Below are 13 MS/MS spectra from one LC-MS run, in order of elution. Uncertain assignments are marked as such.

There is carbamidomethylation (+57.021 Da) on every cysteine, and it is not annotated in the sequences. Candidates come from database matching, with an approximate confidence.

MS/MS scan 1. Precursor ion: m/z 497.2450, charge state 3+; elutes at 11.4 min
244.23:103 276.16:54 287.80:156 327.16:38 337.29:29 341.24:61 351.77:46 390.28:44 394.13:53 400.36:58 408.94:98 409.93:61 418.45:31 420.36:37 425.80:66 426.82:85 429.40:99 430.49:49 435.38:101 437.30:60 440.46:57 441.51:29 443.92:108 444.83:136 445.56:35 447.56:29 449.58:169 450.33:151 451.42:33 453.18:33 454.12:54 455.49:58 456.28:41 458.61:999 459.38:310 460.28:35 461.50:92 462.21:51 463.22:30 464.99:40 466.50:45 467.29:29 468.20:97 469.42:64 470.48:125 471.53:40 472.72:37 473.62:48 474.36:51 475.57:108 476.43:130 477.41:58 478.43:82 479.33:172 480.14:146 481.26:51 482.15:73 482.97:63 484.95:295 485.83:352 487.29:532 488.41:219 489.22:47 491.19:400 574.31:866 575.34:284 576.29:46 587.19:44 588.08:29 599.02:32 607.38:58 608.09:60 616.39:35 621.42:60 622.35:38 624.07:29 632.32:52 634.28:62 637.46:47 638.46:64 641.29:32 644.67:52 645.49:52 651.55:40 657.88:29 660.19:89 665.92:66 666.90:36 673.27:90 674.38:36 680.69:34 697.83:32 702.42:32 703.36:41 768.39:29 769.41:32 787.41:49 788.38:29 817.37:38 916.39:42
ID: KM[+15.9949]PSN[+0.9840]QNVSPSQR
Conf.: fairly high
Formula: C59H100N20O23S; Precursor neutral mass: 1488.713 Da
Assigned peaks:
y4++ 244.23
b2 276.16
y5++ 287.80
y3 390.28
y8++ or b8++ 458.61
y4 487.29
y4 M+1 488.41
precursor-H2O+++ 491.19
y5 574.31
y6 673.27
y6 M+1 674.38
b6 703.36
y7 787.41
y7 M+1 788.38
b7 817.37
b8 916.39

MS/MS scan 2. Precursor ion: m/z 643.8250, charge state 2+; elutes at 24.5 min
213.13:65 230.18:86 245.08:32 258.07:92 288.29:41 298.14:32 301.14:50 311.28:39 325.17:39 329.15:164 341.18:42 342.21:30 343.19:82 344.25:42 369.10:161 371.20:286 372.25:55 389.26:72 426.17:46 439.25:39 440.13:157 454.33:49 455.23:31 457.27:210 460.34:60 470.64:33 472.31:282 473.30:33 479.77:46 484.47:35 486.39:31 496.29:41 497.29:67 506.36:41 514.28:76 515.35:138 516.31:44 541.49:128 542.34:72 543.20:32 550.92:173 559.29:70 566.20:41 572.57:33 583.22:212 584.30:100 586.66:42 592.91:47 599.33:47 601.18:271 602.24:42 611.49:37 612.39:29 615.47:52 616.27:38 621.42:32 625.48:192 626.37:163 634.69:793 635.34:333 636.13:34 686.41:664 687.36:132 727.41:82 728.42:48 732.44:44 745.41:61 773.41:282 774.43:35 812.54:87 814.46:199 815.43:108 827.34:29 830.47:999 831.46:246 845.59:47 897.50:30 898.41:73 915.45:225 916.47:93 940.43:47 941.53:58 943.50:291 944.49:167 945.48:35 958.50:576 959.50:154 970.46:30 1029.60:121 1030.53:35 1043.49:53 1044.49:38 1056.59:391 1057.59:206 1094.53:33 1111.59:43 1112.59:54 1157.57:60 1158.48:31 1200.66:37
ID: N[+0.9840]AAAQGSPEATLR
Conf.: fairly high
Formula: C52H87N17O21; Precursor neutral mass: 1285.635 Da
Assigned peaks:
a3 230.18
b3 258.07
y2 288.29
a4 301.14
b4 329.15
y3-H2O 371.20
y3 389.26
b5-H2O 439.25
b5-NH3 440.13
b5 457.27
y4 460.34
y9++ 479.77
b6-H2O 496.29
b6-NH3 497.29
b6 514.28
y10++ 515.35
y11++ 550.92
b7-H2O 583.22
b7-H2O M+1 584.30
b7 601.18
b7 M+1 602.24
precursor-H2O++ 634.69
y6 686.41
y6 M+1 687.36
y7 773.41
y7 M+1 774.43
b9 827.34
y8 830.47
y8 M+1 831.46
b10 898.41
y9-H2O 940.43
y9-NH3 941.53
y9 958.50
y9 M+1 959.50
y10 1029.60
y10 M+1 1030.53
b12-H2O 1094.53
b12 1112.59

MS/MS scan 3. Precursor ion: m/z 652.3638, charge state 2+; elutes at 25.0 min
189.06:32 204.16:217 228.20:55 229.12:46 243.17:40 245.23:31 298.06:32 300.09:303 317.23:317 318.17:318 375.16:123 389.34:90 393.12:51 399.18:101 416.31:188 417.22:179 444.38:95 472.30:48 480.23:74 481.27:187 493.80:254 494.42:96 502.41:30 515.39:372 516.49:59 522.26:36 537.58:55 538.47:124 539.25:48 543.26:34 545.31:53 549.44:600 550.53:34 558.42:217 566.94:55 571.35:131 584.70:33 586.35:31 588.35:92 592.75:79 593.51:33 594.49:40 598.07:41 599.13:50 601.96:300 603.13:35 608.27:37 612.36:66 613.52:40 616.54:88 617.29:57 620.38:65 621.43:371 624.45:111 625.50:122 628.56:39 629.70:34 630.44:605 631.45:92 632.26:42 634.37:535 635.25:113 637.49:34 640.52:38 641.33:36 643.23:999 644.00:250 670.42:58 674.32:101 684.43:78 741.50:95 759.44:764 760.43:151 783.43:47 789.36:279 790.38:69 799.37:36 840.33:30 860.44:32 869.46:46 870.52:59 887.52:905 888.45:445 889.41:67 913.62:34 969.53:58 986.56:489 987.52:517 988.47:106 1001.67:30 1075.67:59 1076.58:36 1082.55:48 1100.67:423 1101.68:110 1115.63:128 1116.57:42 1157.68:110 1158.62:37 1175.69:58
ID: TSEVKEDVVLGK
Conf.: high
Formula: C56H98N14O21; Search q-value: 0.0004; Precursor neutral mass: 1302.713 Da; Specificity: one end was not made by the enzyme
Assigned peaks:
b2 189.06
y2 204.16
b3-H2O 300.09
y3 317.23
b3 318.17
b4-H2O 399.18
y4 416.31
b4 417.22
y8++ 444.38
y9++ 493.80
y5 515.39
y5 M+1 516.49
b5 545.31
y10++ 558.42
y11++ 601.96
y6-H2O 612.36
y6 630.44
y6 M+1 631.45
precursor-H2O++ 643.23
b6 674.32
y7-H2O 741.50
y7 759.44
y7 M+1 760.43
b7 789.36
b7 M+1 790.38
a8 860.44
y8-H2O 869.46
y8 887.52
y9 986.56
b9 987.52
b9 M+1 988.47
b10-H2O 1082.55
b10 1100.67
b10 M+1 1101.68
y10 1115.63
y10 M+1 1116.57
b11 1157.68
b11 M+1 1158.62

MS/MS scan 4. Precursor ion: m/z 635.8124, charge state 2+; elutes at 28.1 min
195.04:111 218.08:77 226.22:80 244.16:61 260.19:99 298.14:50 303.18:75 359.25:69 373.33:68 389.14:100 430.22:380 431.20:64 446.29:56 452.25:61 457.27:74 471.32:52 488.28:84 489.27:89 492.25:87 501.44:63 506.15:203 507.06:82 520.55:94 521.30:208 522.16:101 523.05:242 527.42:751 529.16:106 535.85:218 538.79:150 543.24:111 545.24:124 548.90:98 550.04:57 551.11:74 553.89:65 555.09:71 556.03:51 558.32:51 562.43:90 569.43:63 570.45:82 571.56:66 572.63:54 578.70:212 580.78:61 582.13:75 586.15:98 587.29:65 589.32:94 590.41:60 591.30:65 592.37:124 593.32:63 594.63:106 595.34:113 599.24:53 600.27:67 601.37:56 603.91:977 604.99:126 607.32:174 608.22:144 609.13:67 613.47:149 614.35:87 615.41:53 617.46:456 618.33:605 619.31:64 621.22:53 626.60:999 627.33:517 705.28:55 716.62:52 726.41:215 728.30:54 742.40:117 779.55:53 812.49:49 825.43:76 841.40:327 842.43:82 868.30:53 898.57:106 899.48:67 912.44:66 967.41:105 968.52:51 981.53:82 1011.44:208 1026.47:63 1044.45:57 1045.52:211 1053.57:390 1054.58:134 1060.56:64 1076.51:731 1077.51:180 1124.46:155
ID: PQM[+15.9949]GDHTEVLK
Conf.: high
Formula: C53H87N15O19S; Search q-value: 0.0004; Precursor neutral mass: 1269.610 Da; Specificity: one end was not made by the enzyme
Assigned peaks:
b2 226.22
y2 260.19
y3 359.25
b4 430.22
b4 M+1 431.20
y4-NH3 471.32
y4 488.28
b5 545.24
y5 589.32
precursor-H2O++ 626.60
y6 726.41
y7 841.40
y7 M+1 842.43
y8 898.57
y8 M+1 899.48
b8 912.44
b9 1011.44
y9 1045.52
b10 1124.46

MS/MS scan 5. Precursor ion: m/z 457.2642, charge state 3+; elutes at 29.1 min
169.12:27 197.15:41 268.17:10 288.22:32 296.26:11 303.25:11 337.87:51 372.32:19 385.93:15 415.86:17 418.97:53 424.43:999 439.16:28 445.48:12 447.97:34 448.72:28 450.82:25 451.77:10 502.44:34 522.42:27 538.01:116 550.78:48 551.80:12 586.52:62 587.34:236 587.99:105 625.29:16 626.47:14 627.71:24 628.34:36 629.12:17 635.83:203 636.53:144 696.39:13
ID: VPVATVELEEKR
Conf.: high
Formula: C60H104N16O20; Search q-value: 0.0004; Precursor neutral mass: 1368.771 Da; Specificity: one end was not made by the enzyme
Assigned peaks:
a2 169.12
b2 197.15
y5++ 337.87
y11+++ 424.43
y8++ 502.44
y9++ 538.01
y10++ 587.34
y11++ 635.83

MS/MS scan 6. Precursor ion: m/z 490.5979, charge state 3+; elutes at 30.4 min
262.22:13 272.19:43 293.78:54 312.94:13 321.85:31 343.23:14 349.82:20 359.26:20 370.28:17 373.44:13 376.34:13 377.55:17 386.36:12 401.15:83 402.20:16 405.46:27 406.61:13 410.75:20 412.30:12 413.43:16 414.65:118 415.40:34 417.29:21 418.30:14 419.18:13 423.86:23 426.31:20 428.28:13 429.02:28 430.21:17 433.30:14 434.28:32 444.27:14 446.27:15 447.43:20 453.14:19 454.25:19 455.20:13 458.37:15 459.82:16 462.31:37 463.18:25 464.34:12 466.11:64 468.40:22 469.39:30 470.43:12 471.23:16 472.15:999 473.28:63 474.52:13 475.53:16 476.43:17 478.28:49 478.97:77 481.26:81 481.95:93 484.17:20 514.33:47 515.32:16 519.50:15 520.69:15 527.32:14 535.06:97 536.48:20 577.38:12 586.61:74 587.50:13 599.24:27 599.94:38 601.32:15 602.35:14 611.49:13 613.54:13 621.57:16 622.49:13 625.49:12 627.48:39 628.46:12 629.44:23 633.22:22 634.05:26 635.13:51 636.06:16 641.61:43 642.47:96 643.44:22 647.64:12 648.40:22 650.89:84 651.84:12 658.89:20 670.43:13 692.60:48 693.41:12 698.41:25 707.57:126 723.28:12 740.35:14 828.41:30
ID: DRELQQAELPNR picked at isotope +1
Conf.: very low
Precursor neutral mass: 1468.772 Da (M+1 peak)
Assigned peaks:
b3 401.15
b3 M+1 402.20
y7++ 414.65
y8++ 478.28
y4-H2O 481.26
b4 514.33
b4 M+1 515.32
y9++ 535.06
b5 642.47
b5 M+1 643.44

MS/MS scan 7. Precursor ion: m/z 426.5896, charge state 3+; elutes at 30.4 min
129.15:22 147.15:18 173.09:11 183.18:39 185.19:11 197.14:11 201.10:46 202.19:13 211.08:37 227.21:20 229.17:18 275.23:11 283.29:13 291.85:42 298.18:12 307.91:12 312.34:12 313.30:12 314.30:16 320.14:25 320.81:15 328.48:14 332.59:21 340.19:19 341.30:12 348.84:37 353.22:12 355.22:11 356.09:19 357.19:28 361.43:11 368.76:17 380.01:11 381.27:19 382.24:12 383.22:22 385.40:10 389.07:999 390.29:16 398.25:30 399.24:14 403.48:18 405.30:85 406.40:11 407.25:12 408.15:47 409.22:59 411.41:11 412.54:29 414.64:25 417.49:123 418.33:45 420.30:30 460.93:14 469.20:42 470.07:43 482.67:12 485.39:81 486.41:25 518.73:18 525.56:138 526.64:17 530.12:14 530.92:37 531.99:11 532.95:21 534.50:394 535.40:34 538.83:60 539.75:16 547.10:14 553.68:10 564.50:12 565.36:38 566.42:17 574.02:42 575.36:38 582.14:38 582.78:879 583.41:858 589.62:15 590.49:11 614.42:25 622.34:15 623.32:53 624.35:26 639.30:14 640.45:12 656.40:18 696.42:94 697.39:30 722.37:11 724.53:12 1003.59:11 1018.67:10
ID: no confident match
Precursor neutral mass: 1276.747 Da

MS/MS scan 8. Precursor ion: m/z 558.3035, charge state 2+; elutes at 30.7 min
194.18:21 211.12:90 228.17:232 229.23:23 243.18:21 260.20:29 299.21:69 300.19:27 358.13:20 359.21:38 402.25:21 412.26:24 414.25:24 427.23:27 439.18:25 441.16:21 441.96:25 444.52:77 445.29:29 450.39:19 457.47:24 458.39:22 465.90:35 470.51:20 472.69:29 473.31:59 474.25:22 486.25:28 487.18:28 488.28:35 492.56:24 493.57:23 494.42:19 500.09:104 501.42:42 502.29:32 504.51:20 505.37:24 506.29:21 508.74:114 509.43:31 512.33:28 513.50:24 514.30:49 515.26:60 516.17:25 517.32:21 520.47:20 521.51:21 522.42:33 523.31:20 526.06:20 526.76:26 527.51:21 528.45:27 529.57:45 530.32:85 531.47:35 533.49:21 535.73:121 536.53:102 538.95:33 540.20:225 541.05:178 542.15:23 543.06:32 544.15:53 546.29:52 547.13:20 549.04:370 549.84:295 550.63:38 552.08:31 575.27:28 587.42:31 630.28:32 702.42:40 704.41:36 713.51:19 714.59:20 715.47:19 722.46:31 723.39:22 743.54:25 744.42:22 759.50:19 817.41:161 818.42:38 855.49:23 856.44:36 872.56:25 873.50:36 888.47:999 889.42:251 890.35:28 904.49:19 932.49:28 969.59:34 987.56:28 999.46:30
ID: VQADDVEVLK
Conf.: high
Formula: C48H82N12O18; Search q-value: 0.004; Precursor neutral mass: 1114.592 Da; Specificity: one end was not made by the enzyme
Assigned peaks:
b2-NH3 211.12
b2 228.17
y2-NH3 243.18
y2 260.20
b3 299.21
y3 359.21
b4 414.25
y4 488.28
y9++ 508.74
precursor-H2O++ 549.04
y5 587.42
y6 702.42
y7 817.41
y7 M+1 818.42
b8 856.44
y8 888.47
y8 M+1 889.42
b9 969.59

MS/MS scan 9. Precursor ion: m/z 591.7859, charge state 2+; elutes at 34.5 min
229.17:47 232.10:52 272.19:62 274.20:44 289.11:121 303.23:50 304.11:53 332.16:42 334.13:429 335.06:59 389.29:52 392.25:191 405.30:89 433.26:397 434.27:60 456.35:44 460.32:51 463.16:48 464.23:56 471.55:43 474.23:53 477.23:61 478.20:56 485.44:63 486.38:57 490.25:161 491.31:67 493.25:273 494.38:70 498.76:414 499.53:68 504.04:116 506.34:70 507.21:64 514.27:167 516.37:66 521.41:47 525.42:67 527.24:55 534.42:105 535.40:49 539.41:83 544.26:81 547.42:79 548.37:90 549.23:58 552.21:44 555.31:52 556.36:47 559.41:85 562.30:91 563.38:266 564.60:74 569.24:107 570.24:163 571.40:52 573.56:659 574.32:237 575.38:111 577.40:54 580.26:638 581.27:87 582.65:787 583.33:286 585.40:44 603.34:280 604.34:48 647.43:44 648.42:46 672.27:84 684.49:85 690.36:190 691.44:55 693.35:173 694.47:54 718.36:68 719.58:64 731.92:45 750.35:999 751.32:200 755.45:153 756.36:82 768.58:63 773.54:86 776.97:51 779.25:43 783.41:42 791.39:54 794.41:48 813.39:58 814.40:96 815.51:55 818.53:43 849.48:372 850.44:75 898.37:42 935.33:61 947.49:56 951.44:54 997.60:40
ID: DAFVGLSTCGR
Conf.: high
Formula: C49H79N15O17S; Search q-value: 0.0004; Precursor neutral mass: 1181.557 Da; Specificity: one end was not made by the enzyme
Assigned peaks:
y2 232.10
b3 334.13
y3 392.25
a4 405.30
b4 433.26
b4 M+1 434.27
b5 490.25
b5 M+1 491.31
y4 493.25
y4 M+1 494.38
y9++ 498.76
y10++ 534.42
y5-H2O 562.30
y5 580.26
y5 M+1 581.27
precursor-H2O++ 582.65
b6-H2O 585.40
b6 603.34
b6 M+1 604.34
b7-H2O 672.27
b7 690.36
b7 M+1 691.44
y6 693.35
y6 M+1 694.47
y7 750.35
y7 M+1 751.32
b8 791.39
y8 849.48
y8 M+1 850.44
b9 951.44

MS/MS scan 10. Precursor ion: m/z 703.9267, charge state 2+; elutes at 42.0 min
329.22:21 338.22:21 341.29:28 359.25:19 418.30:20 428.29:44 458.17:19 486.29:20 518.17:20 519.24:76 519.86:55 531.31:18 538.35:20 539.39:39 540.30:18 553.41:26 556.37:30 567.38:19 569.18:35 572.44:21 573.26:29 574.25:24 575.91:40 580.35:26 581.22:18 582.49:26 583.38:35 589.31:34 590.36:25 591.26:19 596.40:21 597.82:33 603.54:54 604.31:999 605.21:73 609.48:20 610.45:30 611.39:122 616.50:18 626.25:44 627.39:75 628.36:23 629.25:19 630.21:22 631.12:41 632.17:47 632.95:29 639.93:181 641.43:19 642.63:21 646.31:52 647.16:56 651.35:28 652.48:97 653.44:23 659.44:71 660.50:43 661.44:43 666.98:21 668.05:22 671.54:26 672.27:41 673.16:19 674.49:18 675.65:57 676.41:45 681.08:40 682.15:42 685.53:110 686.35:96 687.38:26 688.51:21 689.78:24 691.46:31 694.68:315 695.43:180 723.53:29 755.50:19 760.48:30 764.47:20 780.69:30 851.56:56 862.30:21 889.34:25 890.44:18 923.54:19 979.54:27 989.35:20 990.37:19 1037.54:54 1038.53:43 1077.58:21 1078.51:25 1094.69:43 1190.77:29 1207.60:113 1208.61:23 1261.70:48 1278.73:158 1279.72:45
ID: no reliable match
Precursor neutral mass: 1405.839 Da

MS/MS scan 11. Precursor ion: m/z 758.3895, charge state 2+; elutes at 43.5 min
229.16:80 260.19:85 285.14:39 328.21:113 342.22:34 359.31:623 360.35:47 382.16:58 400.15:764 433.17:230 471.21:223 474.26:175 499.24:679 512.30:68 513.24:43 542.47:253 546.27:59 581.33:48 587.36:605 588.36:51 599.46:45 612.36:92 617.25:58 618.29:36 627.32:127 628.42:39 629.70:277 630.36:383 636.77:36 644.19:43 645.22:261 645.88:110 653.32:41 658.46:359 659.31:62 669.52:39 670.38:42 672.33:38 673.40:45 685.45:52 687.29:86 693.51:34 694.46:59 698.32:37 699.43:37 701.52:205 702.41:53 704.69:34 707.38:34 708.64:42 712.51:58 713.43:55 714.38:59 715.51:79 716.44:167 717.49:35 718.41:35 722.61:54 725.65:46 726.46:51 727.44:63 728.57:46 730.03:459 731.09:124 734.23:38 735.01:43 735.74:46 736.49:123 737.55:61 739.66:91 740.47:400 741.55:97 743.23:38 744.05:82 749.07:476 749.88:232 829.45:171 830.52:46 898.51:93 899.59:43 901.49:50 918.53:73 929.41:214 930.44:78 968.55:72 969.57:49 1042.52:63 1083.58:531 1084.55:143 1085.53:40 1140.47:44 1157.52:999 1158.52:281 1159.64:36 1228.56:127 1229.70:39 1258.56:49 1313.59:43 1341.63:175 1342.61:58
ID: none found
Precursor neutral mass: 1514.764 Da

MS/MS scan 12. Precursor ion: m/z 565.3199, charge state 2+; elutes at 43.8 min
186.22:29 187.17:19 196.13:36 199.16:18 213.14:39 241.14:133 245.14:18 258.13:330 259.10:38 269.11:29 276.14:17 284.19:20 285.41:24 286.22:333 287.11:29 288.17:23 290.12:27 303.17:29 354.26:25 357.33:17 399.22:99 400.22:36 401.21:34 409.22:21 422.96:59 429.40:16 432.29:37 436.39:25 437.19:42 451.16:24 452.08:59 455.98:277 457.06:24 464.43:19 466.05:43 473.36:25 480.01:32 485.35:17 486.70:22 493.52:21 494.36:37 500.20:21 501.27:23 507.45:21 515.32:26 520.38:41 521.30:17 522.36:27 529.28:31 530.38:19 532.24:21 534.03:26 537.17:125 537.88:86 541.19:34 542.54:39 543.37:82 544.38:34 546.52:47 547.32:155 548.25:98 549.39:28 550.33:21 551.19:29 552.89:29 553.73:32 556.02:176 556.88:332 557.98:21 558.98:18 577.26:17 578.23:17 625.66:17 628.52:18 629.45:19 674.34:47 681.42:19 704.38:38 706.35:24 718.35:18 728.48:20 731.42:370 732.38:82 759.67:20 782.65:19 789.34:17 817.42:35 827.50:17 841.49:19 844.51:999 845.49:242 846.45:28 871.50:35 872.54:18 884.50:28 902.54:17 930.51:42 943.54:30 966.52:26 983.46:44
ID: WVIGLEEGVK
Conf.: high
Formula: C53H84N12O15; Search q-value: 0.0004; Precursor neutral mass: 1128.625 Da; Specificity: one end was not made by the enzyme
Assigned peaks:
a2 258.13
b2 286.22
y3 303.17
b3 399.22
b3 M+1 400.22
y4 432.29
precursor-H2O++ 556.02
y6 674.34
y7 731.42
y7 M+1 732.38
y8 844.51
y8 M+1 845.49
b8 884.50
y9 943.54
b9 983.46

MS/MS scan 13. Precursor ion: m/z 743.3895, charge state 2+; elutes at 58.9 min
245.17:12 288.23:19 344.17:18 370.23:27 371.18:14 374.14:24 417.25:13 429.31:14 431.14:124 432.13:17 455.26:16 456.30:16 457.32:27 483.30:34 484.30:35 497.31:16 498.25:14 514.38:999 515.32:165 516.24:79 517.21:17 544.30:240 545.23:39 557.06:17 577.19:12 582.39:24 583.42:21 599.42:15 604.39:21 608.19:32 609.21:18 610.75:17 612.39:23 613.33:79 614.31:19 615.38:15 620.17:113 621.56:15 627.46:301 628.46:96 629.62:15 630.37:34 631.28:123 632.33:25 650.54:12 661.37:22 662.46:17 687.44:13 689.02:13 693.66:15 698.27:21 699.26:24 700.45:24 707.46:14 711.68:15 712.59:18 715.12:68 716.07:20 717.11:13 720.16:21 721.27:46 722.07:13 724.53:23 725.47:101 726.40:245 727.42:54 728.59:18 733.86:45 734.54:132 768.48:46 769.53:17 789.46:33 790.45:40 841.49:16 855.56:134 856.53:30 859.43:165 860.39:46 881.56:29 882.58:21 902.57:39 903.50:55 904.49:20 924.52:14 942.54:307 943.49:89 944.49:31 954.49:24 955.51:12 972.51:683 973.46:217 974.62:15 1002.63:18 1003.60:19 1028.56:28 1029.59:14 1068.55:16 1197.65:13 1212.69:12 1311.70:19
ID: ED[-18.0106]FGLSIDIPLER
Conf.: low
Other candidates: E[-18.0106]DFGLSIDIPLER (very low)
Precursor neutral mass: 1484.764 Da
Assigned peaks for the leading candidate:
b3 374.14
b4 431.14
b4 M+1 432.13
y4 514.38
y4 M+1 515.32
b5 544.30
b5 M+1 545.23
b6-H2O 613.33
b6-H2O M+1 614.31
y5 627.46
y5 M+1 628.46
y11++ 630.37
b6 631.28
b6 M+1 632.33
y6-H2O 724.53
y6-NH3 725.47
b7-H2O 726.40
precursor-H2O++ 734.54
y7 855.56
y7 M+1 856.53
b8 859.43
b8 M+1 860.39
y8 942.54
y8 M+1 943.49
b9-H2O 954.49
b9-H2O M+1 955.51
b9 972.51
b9 M+1 973.46

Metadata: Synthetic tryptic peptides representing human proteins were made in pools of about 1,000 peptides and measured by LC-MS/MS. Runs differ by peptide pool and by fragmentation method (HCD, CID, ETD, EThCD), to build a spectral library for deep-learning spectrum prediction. The sample: run type: standard; material: synthetic tryptic peptide pool. Mass spectrometer Orbitrap Fusion ETD, fragmentation CID. Fragments were measured at unit resolution, so match them within 0.5 m/z. Material: synthetic peptides.